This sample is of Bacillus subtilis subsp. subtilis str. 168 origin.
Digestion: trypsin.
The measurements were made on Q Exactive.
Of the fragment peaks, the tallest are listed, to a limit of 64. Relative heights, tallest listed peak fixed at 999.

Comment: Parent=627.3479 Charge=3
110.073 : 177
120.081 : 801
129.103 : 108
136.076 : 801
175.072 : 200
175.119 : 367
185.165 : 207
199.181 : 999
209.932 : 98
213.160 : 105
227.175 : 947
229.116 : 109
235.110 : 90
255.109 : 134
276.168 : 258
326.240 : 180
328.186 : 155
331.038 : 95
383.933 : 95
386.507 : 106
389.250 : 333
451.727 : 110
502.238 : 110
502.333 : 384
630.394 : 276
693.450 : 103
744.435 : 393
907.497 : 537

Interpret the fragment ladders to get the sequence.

For precursor m/z 627.3479 and charge 3+: neutral mass 1879.022 Da.

y series, reading in from the C-terminus, initial value water plus a proton (19.018):
y1 175.119: +156.101 = R
y2 276.168: +101.049 = T
y3 389.250: +113.082 = L/I
y4 502.333: +113.083 = L/I
y5 630.394: +128.061 = Q
y6 744.435: +114.041 = N
y7 907.497: +163.062 = Y
Last y ion to MH+: 972.53 = a stretch of undetermined residues

Take a proton (1.007) as the start and read the b series from the N-terminus:
b2 227.175: +226.168 = a mass that would fit L/I + L/I
b3 326.240: +99.065 = V

Joining the ladders at b 326.240 and y 907.497: 647.30 = a stretch of undetermined residues

That gives [gap 226.168]V[gap 647.30]YNQLLTR; these steps do not settle the rest. L = Leu or Ile.

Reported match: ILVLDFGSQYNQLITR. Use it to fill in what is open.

226.168: IL, 226.168 by calculation
647.30: LDFGSQ, 647.291 by calculation
The peptide's calculated mass is 1879.020 Da.

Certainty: high, 99%
Annotation: immonium F 120.081, immonium Y 136.076, y(1) 175.119, internal LV-CO 185.165, a(2) 199.181, internal LV 213.160, b(2) 227.175, internal LD 229.116, y(2) 276.168, b(3) 326.240, internal VLD 328.186, y(3) 389.250, y(4) 502.333, y(5) 630.394, y(6) 744.435, y(7) 907.497